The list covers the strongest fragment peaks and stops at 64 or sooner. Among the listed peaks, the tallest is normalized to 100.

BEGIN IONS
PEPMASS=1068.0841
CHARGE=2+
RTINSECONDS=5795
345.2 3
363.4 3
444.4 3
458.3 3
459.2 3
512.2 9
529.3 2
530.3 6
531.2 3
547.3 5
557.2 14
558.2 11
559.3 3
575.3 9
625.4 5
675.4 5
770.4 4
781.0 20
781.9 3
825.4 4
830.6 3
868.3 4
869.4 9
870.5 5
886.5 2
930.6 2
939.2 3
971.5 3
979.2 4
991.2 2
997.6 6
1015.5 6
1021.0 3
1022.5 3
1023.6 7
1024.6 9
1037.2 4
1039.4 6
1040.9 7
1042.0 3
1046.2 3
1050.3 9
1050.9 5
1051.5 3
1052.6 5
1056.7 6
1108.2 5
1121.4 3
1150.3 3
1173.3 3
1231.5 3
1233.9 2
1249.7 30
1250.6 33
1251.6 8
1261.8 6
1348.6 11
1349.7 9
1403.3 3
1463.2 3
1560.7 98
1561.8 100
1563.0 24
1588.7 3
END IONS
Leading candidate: IFNTVPDVPLTNAQLHLSR
Confidence: 90%
Also possible: n/a
Calculated monoisotopic mass: 2134.1535 Da
Precursor mass error: +0.1 ppm
Share of listed intensity explained: 60%
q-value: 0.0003
Observed mass: 2134.154 Da
Order not fixed by the main ion series: I1-T4, P6-D7, P9-L10, T11-L15, H16-R19
Assigned peaks:
458.3 b4-H2O
459.2 b4-NH3
512.2 y4
547.3 a5
557.2 b5-H2O
575.3 b5
770.4 b7-NH3
781.0 y14++
830.6 y15++
868.3 b8-H2O
869.4 b8-NH3
870.5 b8-NH3 M+1
886.5 b8
1022.5 y9-NH3
1039.4 y9
1231.5 y11-H2O
1249.7 y11
1348.6 y12
1349.7 y12 M+1
1560.7 y14
1561.8 y14 M+1

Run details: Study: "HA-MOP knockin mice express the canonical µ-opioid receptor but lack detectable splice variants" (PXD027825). Material from Mus musculus was analysed. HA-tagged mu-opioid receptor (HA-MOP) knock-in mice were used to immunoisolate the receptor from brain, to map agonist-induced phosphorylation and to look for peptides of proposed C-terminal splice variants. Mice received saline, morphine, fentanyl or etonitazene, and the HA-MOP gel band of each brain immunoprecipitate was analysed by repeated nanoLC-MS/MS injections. Sample details: material: brain HA immunoprecipitate, HA-MOP gel band; genotype: HA-MOP knock-in (HA-tagged Oprm1); treatment: etonitazene; dose: 30 µg/kg i.p; time: 30 min; extract: anti-HA immunoprecipitation, in-gel tryptic digest. Enzyme used for proteolysis: trypsin. Instrument used: LTQ Orbitrap Velos. Fragmentation used: CID. Expect fragment mass errors of up to 0.5 m/z.